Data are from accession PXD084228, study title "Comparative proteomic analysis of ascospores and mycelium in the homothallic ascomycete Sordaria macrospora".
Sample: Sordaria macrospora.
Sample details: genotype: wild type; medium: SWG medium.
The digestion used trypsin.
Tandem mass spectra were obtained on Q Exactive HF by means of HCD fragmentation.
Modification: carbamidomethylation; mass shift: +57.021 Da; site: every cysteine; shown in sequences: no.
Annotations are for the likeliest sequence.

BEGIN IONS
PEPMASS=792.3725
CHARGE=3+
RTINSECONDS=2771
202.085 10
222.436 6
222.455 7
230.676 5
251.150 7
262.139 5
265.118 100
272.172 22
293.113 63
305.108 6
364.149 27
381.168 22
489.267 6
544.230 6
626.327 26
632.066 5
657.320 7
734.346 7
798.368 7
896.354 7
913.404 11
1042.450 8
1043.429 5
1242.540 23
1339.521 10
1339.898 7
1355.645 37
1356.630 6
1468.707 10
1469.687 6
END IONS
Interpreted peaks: 262.14 [y2+ +DK], 489.27 [y4+ +NL], 626.33 [y5+ +H], 798.37 [y7+ +GD], 913.40 [y8+ +D], 1042.45 [y9+ +E], 1242.54 [y11+ +TV], 1355.65 [y12+ +L], 1468.71 [y13+ +I], 293.11 [b2+ +YE], 364.15 [b3+ +A], 265.12 [a2+], 251.15 [int HI], 381.17 [int GWH], 544.23 [int YGWH]
Leading candidate: YEAYGWHILTVEDGDHNLDK (almost certain)
Elemental formula: C107H151N27O35 | Theoretical neutral mass: 2374.0866 Da | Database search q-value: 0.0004 | Protein: Transketolase (SMACR_04018, A0A8S8ZPE7) | Protein positions: 209-228 | Order not fixed by the main ion series: Y1-E2, Y4-H7, T10-V11, G14-D15, N17-L18, D19-K20